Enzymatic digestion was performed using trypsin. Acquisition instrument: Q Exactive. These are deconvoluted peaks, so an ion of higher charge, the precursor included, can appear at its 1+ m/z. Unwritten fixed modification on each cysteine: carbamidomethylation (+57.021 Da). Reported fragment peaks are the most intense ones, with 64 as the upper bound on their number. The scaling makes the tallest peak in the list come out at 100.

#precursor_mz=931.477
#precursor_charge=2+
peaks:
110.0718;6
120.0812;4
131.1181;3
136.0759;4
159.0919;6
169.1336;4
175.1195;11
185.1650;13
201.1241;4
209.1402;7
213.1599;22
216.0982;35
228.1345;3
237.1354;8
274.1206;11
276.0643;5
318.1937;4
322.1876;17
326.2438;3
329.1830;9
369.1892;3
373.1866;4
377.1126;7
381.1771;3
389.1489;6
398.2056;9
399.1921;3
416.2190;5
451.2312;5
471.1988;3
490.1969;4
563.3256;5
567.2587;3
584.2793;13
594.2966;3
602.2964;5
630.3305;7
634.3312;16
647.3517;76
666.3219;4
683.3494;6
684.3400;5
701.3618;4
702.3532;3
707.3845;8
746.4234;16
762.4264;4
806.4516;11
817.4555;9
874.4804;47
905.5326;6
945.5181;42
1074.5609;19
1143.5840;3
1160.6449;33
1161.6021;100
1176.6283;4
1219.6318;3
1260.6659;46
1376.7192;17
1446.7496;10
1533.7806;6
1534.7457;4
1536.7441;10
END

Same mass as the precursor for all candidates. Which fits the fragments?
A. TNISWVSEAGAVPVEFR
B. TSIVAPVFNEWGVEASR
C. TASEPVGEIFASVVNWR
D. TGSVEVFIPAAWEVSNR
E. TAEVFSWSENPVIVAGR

Answer: A
Matched b and y ions stand at 18 for A, 1 for B, 2 for C, 1 for D and 1 for E.

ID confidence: confident
Labelled peaks: 175.1195 [y1], 322.1876 [y2], 451.2312 [y3], 647.3517 [y5], 746.4234 [y6], 817.4555 [y7], 874.4804 [y8], 945.5181 [y9], 1074.5609 [y10], 1161.6021 [y11], 1260.6659 [y12], 1446.7496 [y13], 1533.7806 [y14], 216.0982 [b2], 329.1830 [b3], 416.2190 [b4], 602.2964 [b5], 701.3618 [b6], 630.3305 [y5-NH3], 1143.5840 [y11-H2O], 398.2056 [b4-H2O], 399.1921 [b4-NH3], 584.2793 [b5-H2O], 683.3494 [b6-H2O], 684.3400 [b6-NH3], 201.1241 [IS internal], 228.1345 [NI internal], 274.1206 [SW internal], 373.1866 [SWV internal], 120.0812 [F immonium], 159.0919 [W immonium]